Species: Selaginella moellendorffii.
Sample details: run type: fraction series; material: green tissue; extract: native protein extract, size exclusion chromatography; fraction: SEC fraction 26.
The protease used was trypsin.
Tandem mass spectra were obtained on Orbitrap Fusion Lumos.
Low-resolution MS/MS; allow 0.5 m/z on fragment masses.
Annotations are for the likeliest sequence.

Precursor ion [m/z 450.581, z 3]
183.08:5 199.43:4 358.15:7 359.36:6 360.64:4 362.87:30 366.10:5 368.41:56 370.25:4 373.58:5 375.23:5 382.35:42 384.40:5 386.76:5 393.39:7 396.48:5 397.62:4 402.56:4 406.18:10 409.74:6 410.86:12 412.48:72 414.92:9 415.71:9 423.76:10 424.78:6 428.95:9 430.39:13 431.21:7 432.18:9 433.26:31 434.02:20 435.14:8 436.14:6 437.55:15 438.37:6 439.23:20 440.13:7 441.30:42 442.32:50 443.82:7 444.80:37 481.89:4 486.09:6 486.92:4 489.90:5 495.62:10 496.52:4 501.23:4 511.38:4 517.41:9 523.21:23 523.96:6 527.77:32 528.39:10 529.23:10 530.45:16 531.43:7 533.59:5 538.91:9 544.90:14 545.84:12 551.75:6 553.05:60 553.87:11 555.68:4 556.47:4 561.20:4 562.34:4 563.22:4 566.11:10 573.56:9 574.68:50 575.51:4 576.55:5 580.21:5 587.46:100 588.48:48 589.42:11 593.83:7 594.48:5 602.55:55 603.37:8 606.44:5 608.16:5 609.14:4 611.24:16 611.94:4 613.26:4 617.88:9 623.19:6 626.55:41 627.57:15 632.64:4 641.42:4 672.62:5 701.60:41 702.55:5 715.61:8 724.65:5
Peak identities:
y5: 530.45
y6 +G: 587.46
y7^2 +H: 362.87
y10^2 +RPV: 538.91
y11^2 +A: 574.68
y12^2 +S: 617.88
b4: 430.39
b6 +PV: 626.55
b7^2 +H: 382.35
b8^2 +G: 410.86
b9^2 +G: 439.23
b11^2 +LN: 553.05
b12^2 +V: 602.55
y8^2 or y12^3: 412.48
precursor-H2O^3: 444.80
y5 13C: 531.43
y6 13C: 588.48
b6 13C: 627.57
Interpretation: DSARPVHGGLNVK (high)
PTMs: none; Molecular formula: C57H96N20O18; Calculated monoisotopic mass: 1348.7211 Da; Bonds covered: 10 of 12; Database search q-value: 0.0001; Stretches of unproven order: P5-V6, L10-N11